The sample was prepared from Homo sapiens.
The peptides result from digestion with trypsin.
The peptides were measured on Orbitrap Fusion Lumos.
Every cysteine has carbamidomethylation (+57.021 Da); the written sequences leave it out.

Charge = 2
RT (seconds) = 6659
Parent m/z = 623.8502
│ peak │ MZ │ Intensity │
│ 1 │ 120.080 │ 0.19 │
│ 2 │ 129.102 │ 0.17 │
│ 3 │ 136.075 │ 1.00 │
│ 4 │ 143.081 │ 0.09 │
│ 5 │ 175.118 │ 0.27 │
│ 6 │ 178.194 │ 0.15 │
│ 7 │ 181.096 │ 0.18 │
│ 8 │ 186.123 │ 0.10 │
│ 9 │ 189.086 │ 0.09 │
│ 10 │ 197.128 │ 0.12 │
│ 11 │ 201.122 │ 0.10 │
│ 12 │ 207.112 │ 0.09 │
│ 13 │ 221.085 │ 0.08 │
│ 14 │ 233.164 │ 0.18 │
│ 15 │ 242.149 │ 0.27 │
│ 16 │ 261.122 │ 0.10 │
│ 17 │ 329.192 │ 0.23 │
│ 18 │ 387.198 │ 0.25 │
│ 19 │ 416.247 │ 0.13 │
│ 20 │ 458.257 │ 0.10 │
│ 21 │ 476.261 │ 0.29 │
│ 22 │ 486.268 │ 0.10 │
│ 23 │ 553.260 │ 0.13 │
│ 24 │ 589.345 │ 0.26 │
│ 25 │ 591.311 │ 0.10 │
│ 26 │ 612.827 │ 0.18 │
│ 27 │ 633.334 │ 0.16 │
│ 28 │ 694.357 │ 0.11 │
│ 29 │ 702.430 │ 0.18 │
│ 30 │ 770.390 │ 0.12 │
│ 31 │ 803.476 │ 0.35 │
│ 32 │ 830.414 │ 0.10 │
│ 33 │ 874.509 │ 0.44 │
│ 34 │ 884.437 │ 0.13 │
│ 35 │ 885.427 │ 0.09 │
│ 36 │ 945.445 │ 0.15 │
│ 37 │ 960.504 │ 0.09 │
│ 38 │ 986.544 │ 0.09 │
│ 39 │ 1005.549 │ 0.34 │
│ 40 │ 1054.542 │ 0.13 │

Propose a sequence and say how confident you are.
AAVMATLLFPGR
P(correct): 99%

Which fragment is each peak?
120.080 immonium F | 143.081 b2+ | 175.118 y1+ | 242.149 b3+ | 329.192 y3+ | 476.261 y4+ | 589.345 y5+ | 702.430 y6+ | 803.476 y7+ | 874.509 y8+ | 1005.549 y9+

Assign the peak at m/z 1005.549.
The ion y9+ gives the peak at m/z 1005.549; it corresponds to the last 9 residues (MATLLFPGR), charge 1+.

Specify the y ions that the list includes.
y1, y3, y4, y5, y6, y7, y8 and y9.

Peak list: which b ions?
b2 and b3.

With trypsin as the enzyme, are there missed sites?
None.